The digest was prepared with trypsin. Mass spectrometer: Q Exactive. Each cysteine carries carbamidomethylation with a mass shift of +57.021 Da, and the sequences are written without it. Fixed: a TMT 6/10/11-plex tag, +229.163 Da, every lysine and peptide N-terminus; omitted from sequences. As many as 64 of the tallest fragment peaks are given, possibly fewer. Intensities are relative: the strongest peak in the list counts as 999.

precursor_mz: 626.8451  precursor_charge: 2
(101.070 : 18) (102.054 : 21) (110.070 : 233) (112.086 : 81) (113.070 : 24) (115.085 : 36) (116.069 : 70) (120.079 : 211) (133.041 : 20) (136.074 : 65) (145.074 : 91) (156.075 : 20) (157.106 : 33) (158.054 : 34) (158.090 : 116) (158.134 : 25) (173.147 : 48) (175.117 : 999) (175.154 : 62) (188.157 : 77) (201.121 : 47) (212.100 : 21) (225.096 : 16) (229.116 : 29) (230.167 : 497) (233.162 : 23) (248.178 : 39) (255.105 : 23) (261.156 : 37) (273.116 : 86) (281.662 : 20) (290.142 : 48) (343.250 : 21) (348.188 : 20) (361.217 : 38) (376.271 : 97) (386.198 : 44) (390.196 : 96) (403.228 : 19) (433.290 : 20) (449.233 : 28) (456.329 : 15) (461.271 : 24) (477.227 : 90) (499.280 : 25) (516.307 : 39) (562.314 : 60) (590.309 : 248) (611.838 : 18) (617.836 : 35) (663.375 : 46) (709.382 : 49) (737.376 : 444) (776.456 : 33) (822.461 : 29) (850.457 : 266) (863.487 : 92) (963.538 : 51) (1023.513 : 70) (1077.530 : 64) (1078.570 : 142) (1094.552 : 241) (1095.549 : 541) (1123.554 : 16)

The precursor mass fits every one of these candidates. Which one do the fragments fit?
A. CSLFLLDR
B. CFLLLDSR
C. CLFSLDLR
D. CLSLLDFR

Candidate A.

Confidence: 0.99
Ion assignments: 112.086 [immonium R-NH3]; 120.079 [immonium F]; 133.041 [immonium C(cam)]; 157.106 [y1-H2O]; 158.090 [y1-NH3]; 175.117 [y1]; 201.121 [internal SL]; 229.116 [internal LD]; 230.167 [cleaved tag]; 233.162 [internal LF-CO]; 261.156 [internal LF]; 273.116 [y2-NH3]; 290.142 [y2]; 348.188 [internal SLF]; 386.198 [y3-NH3]; 390.196 [b1]; 403.228 [y3]; 449.233 [a2]; 461.271 [internal SLFL]; 477.227 [b2]; 499.280 [y4-NH3]; 516.307 [y4]; 562.314 [a3]; 590.309 [b3]; 617.836 [precursor-H2O^2+]; 663.375 [y5]; 709.382 [a4]; 737.376 [b4]; 776.456 [y6]; 822.461 [a5]; 850.457 [b5]; 863.487 [y7]; 963.538 [b6]; 1078.570 [b7]